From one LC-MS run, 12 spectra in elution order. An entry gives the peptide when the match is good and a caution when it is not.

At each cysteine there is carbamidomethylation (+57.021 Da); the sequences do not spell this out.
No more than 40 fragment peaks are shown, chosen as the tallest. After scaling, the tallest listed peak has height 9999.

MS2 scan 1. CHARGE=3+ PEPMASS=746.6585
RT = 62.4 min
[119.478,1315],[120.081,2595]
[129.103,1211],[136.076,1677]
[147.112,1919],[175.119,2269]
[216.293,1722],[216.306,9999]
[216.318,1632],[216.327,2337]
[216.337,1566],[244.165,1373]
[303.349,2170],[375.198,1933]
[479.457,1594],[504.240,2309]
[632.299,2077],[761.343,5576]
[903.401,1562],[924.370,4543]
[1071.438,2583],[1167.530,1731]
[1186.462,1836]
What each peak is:
761.343,y6
924.370,y7
120.081,imm F
1071.438,y8
504.240,y4
175.119,y1
632.299,y5
375.198,y3
1186.462,y9
1167.530,b12
Proposed peptide: IGEVHDGAATTDFM[Dioxidation]EQEAER
Posterior probability: 0.40
Also possible: none

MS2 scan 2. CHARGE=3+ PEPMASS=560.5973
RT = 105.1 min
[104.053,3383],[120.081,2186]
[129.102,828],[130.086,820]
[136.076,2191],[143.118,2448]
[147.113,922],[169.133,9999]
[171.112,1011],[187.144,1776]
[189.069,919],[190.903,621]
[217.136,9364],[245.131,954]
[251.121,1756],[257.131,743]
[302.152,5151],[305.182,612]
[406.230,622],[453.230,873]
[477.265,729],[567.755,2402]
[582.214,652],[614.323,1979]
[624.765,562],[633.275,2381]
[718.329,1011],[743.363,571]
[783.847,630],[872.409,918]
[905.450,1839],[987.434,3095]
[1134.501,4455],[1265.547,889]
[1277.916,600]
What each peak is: -
Proposed peptide: unassigned

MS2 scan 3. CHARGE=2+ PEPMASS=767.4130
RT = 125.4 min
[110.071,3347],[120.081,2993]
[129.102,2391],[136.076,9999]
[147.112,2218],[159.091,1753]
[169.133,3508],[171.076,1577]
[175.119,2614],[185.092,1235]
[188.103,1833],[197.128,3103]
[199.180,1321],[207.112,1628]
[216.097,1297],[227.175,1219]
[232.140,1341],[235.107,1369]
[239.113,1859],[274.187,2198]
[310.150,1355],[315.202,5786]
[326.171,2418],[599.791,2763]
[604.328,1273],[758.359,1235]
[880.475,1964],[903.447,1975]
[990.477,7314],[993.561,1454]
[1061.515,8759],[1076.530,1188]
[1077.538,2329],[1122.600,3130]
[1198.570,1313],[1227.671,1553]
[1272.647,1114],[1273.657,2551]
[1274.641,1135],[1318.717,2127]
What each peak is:
136.076,imm Y
1122.600,y9
326.171,internal PVE
129.102,y1-H2O
147.112,y1
1318.717,y11
880.475,y7
188.103,a2
993.561,y8
216.097,b2
604.328,y5
Proposed peptide: NTPVEILYTQVEK
Posterior probability: 0.90
Also possible: none
Mods: none | Formula: C69H112N16O23

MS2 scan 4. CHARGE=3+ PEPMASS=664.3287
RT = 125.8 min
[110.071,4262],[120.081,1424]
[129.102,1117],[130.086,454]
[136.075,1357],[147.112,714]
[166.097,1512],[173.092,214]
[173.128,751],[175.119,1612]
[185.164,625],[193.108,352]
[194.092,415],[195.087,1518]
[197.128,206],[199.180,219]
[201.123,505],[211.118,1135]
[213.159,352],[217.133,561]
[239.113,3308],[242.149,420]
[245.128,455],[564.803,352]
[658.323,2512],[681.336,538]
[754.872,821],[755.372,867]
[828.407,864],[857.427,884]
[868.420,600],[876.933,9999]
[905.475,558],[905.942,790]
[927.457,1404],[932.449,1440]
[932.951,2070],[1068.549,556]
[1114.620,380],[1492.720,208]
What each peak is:
876.933,y13(2+)
110.071,imm H
239.113,b2
658.323,precursor-H2O(3+)
175.119,y1
120.081,imm F
927.457,y14(2+)
136.075,imm Y
211.118,a2
857.427,y6
755.372,y11(2+) isotope
828.407,y12(2+)
754.872,y11(2+)
868.420,y13-NH3(2+)
217.133,internal PF-CO
681.336,y10(2+)
245.128,internal PF
Proposed peptide: HTPFFQGYRPQFYFR
Posterior probability: 0.75
Also possible: HTPFFANYRPQFYFR (prob. 0.15)
Different peptides fit this precursor.

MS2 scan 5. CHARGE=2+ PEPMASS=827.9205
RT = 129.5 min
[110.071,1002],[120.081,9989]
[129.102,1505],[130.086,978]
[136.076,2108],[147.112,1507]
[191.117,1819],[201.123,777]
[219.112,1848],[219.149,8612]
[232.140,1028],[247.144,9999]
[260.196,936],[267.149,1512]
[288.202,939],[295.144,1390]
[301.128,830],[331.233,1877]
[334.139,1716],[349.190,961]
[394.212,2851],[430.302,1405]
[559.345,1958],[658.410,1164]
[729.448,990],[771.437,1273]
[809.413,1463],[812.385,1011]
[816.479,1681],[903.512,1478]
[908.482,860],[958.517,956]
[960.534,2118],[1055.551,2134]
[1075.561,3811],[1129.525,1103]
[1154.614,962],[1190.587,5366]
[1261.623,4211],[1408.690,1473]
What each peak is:
247.144,b2
120.081,imm F
219.149,a2
1190.587,y12
1261.623,y13
1075.561,y11
394.212,b3
960.534,y10
559.345,y5
331.233,y3
219.112,internal FA
191.117,internal FA-CO
334.139,internal FAD
816.479,y8
267.149,internal FF-CO
147.112,y1
129.102,y1-H2O
903.512,y9
1408.690,y14
430.302,y4
295.144,internal FF
658.410,y6
729.448,y7
130.086,y1-NH3
260.196,y2
Proposed peptide: VFFADN[Deamidated]GSSAVEVALK
Posterior probability: 0.99
Also possible: none
Mods: deamidation on N6 | Formula: C75H115N17O25

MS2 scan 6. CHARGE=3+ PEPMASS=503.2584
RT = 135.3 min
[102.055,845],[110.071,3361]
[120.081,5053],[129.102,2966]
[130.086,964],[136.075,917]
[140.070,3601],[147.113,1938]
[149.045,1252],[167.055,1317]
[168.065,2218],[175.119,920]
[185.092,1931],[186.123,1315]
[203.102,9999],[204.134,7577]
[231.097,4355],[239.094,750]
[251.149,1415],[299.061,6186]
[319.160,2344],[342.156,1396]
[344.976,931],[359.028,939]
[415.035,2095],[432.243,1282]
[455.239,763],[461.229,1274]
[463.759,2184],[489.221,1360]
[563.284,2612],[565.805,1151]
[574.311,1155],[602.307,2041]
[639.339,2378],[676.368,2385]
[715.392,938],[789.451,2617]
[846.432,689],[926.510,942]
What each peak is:
203.102,a2
204.134,y2
120.081,imm F
231.097,b2
110.071,imm H
129.102,y1-H2O
789.451,y7
563.284,y5
676.368,y6
639.339,y11(2+)
319.160,y3
463.759,y8(2+)
147.113,y1
251.149,internal HL
342.156,internal GFH
489.221,internal FGFH
186.123,y2-H2O
432.243,y4
565.805,y10(2+)
130.086,y1-NH3
926.510,y8
455.239,internal GFHL
Proposed peptide: TQ[Deamidated]FGFHLIMLDGK
Posterior probability: 0.99
Also possible: none
Mods: deamidation on Q2 | Formula: C70H106N16O19S

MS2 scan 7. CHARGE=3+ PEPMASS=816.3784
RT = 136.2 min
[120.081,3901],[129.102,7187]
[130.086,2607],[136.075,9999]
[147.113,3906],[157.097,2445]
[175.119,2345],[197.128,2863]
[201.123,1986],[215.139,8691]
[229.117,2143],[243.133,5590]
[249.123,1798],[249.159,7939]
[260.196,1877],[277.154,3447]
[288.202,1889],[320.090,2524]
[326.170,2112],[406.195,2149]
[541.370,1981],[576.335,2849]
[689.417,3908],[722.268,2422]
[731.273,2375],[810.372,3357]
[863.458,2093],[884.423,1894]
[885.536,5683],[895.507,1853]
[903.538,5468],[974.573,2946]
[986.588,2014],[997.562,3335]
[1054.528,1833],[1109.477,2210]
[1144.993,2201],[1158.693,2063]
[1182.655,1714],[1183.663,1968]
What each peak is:
136.075,imm Y
215.139,a2
129.102,y1-H2O
885.536,y9
243.133,b2
147.113,y1
120.081,imm F
810.372,precursor-H2O(3+)
576.335,y6
130.086,y1-NH3
986.588,y10
201.123,y4-NH3(2+)
260.196,y2
Proposed peptide: ELLDEYEFPGDDTPIVTGSALK with a calcium ion in place of two protons (+37.947 Da) (unlocalised)
Posterior probability: 0.40
Also possible: none

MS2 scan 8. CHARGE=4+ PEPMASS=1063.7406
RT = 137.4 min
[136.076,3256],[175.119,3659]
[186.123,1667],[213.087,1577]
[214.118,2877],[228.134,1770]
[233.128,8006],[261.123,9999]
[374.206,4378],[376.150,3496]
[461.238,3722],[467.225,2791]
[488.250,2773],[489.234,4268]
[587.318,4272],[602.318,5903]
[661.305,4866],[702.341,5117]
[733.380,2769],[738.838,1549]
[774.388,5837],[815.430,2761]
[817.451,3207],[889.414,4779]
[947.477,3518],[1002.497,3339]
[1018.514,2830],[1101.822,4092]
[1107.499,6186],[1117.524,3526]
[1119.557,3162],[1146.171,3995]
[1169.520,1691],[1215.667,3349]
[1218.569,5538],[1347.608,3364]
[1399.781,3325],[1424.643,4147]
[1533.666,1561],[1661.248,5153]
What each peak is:
261.123,internal PY
233.128,internal PY-CO
602.318,b5
774.388,y6
1218.569,y10
1661.248,y30(2+)
702.341,internal PYLNVD
661.305,y5
889.414,y7
374.206,internal PYL
587.318,internal PYLNV
489.234,b4
1424.643,y25(2+)
1146.171,y31(3+)
461.238,a4
175.119,y1
1117.524,y9
376.150,internal DPY
1347.608,y11
1002.497,y8
136.076,imm Y
214.118,internal NV
467.225,y3
488.250,internal PYLN
815.430,b7
228.134,internal LN
1169.520,y21(2+)
186.123,internal NV-CO
213.087,internal DP
1533.666,y27(2+)
Proposed peptide: LDPYLNVDPGTMSPFEHGEVFVTDDGAETDLDLGHYER isolated at M+1
Posterior probability: 0.90
Also possible: none
Mods: none | Formula: C187H272N46O66S

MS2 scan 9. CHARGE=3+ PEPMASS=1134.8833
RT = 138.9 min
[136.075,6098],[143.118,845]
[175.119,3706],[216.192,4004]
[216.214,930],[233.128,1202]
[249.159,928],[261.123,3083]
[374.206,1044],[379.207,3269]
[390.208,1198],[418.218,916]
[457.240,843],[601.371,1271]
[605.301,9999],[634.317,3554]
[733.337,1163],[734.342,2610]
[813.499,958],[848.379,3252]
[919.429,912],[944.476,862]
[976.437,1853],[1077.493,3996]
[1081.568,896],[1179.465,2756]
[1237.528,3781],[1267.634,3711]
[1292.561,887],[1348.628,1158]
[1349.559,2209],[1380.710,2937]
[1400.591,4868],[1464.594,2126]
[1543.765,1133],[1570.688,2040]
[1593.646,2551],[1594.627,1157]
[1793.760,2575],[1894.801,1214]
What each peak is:
605.301,y5
136.075,imm Y
1400.591,y11
1077.493,y9
1237.528,y10
1267.634,b11
175.119,y1
634.317,b11(2+)
379.207,y3
848.379,y7
261.123,internal YP
1380.710,b12
734.342,y6
1570.688,y13
976.437,y8
233.128,internal YP-CO
1543.765,b13
374.206,b3
249.159,a2
1081.568,b9
944.476,b17(2+)
Proposed peptide: IYPHLNTELEGLYLSSGIYCTQNEPEGFR isolated at M+2
Posterior probability: 0.99
Also possible: none
Mods: only the fixed ones | Formula: C152H226N38O49S

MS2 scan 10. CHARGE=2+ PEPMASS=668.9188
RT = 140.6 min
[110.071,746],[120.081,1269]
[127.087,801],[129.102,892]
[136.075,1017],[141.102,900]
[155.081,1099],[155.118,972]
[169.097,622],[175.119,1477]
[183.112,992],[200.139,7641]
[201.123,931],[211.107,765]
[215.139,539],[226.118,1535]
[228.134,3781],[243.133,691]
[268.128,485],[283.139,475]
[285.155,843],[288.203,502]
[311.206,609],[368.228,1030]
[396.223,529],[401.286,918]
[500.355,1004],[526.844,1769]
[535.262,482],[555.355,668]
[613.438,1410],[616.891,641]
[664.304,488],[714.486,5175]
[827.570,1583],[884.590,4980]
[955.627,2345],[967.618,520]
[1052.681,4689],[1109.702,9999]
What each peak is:
1109.702,y11
200.139,a2
714.486,y6
884.590,y8
1052.681,y10
228.134,b2
955.627,y9
526.844,y10(2+)
827.570,y7
226.118,internal GPA
613.438,y5
155.081,internal GP
500.355,y4
401.286,y3
141.102,internal PA-CO
285.155,b3
127.087,internal GP-CO
211.107,b2-NH3
555.355,y11(2+)
169.097,internal PA
215.139,internal LT
288.203,y2
268.128,b3-NH3
283.139,internal GPAG
Proposed peptide: NIGPAGLTLVIVR[Methyl]
Posterior probability: 0.20
Also possible: NIGPAGLTIVLVR[Methyl] (prob. 0.20); NIGPAGLTIVIVR[Methyl] (prob. 0.20)
Leucine and isoleucine cannot be told apart here.

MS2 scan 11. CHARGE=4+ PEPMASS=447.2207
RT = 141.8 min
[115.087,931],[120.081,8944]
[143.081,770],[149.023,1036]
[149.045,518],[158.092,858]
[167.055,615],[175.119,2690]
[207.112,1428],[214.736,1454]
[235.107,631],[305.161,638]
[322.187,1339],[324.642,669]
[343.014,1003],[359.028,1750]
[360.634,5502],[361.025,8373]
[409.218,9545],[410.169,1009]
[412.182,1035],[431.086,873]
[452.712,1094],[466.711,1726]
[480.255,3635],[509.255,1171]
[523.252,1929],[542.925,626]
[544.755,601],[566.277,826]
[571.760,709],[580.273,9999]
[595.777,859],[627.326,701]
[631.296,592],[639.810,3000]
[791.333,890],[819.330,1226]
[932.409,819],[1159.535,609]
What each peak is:
409.218,y3
120.081,imm F
480.255,y4
175.119,y1
322.187,y2
819.330,b8
115.087,a2
791.333,a8
158.092,y1-NH3
932.409,b9
143.081,b2
627.326,y5
305.161,y2-NH3
1159.535,b11
Proposed peptide: AAQPQADVLLNFASFR + a calcium ion in place of two protons (+37.947 Da) (site open)
Posterior probability: 0.90
Also possible: none

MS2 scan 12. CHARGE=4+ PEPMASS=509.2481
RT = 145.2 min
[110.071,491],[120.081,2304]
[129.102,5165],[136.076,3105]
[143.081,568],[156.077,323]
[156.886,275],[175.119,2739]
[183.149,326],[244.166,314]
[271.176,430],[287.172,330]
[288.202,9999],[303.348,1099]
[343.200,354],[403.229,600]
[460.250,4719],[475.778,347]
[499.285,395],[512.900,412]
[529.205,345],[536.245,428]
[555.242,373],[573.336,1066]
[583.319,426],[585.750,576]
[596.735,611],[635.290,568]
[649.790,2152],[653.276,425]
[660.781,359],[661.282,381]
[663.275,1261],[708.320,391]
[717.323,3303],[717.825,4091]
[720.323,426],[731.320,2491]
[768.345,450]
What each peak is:
288.202,y2
460.250,y4
136.076,imm Y
175.119,y1
731.320,b13(2+)
120.081,imm F
649.790,b12(2+)
663.275,y11(2+)
573.336,y5
403.229,y3
768.345,y13(2+)
271.176,y2-NH3
499.285,b5
287.172,y5(2+)
Proposed peptide: IKADAPLSEMFGYIGDLR plus a calcium ion in place of two protons (+37.947 Da), site not determined
Posterior probability: 0.40
Also possible: none

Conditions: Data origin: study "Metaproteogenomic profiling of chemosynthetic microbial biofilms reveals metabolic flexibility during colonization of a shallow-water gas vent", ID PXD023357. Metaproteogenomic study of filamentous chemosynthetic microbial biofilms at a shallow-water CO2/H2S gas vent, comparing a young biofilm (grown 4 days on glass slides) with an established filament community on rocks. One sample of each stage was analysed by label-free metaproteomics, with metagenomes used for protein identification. Conditions of this sample: organism: microbial mat metagenome (Epsilon- and Gammaproteobacteria); material: filamentous microbial biofilm; setting: shallow-water marine gas vent, about 3 m depth; extract: total protein, Laemmli buffer and urea, in-gel trypsin digest; method: label-free nanoLC-MS/MS, C18, Q Exactive HF, data-dependent acquisition. Digestion was done with trypsin.